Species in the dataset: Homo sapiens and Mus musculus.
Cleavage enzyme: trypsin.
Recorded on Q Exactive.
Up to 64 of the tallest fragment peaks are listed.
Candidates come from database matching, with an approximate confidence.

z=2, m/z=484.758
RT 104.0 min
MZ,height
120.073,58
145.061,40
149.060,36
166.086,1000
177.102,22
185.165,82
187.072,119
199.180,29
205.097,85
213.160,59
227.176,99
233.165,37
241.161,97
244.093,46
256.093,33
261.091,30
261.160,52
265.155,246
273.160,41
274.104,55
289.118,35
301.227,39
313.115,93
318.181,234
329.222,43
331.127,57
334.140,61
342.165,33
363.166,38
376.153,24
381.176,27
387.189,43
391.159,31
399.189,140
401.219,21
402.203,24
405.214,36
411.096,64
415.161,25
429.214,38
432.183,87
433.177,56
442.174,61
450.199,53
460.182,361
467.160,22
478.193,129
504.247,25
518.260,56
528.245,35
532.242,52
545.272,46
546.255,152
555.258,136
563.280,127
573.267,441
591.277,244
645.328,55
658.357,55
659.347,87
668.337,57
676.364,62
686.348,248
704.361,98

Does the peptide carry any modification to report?
Modifications to report: none.

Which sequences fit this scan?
{"SGEGFLLVF": 0.99}

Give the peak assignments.
- b2, 145.06
- y1, 166.09
- int. GF-CO, 177.10
- int. LV-CO, 185.17
- int. GE, 187.07
- int. LL-CO, 199.18
- int. GF, 205.10
- int. LV, 213.16
- int. LL, 227.18
- int. FL-CO, 233.17
- int. GEG, 244.09
- b3-H2O, 256.09
- int. FL, 261.16
- y2, 265.16
- b3, 274.10
- b4-H2O, 313.12
- int. GFL, 318.18
- b4, 331.13
- int. EGF, 334.14
- int. GEGF, 391.16
- a5, 450.20
- b5-H2O, 460.18
- b5, 478.19
- a6, 563.28
- b6-H2O, 573.27
- b6, 591.28
- a7, 676.36
- b7-H2O, 686.35
- b7, 704.36

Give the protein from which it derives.
Ras-related protein Ral-B (RALB, P11234, Homo sapiens), residues 85 to 93; the same sequence is also encoded elsewhere (other genes: 1).

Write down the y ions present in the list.
y1 and y2.